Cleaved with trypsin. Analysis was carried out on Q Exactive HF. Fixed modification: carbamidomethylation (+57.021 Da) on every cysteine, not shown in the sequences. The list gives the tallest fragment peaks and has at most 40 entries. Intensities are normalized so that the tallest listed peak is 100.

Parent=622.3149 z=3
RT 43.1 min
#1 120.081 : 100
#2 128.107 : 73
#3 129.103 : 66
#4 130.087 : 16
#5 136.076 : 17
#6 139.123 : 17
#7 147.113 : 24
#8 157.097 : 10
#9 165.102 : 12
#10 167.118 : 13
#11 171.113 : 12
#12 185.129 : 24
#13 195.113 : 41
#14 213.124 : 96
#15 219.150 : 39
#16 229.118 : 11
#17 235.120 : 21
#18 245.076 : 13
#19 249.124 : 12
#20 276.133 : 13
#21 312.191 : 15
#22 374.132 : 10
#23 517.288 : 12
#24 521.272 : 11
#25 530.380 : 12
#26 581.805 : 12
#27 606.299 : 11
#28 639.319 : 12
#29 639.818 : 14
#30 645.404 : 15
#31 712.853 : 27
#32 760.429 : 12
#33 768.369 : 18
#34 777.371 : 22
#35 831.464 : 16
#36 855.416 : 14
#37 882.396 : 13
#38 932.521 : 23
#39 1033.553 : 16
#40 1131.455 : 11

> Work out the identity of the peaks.
* 120.081 = Imm-F
* 128.107 = a1
* 129.103 = y1-H2O
* 130.087 = y1-NH3
* 147.113 = y1
* 157.097 = int(GV)
* 185.129 = a2
* 195.113 = b2-H2O
* 213.124 = b2
* 229.118 = int(VE)
* 245.076 = int(DE)
* 312.191 = b3
* 517.288 = y9(2+)
* 530.380 = y4
* 581.805 = y10(2+)
* 639.319 = y11(2+)
* 639.818 = y11(2+)+i
* 645.404 = y5
* 712.853 = y12(2+)
* 760.429 = y6
* 768.369 = y13-H2O(2+)
* 777.371 = y13(2+)
* 831.464 = y7
* 855.416 = y15(2+)
* 932.521 = y8
* 1033.553 = y9

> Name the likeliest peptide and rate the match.
* [Acetyl]-LGVEFDETTADDRKVK (fairly high, 90%)

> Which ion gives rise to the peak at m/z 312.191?
What appears at m/z 312.191 is b3, namely the first 3 residues (LGV), charge 1+.

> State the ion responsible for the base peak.
mz=120.081; ion=Imm-F; description=the immonium ion of phenylalanine

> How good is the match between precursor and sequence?
Theoretical m/z 622.3144; mass error +0.8 ppm.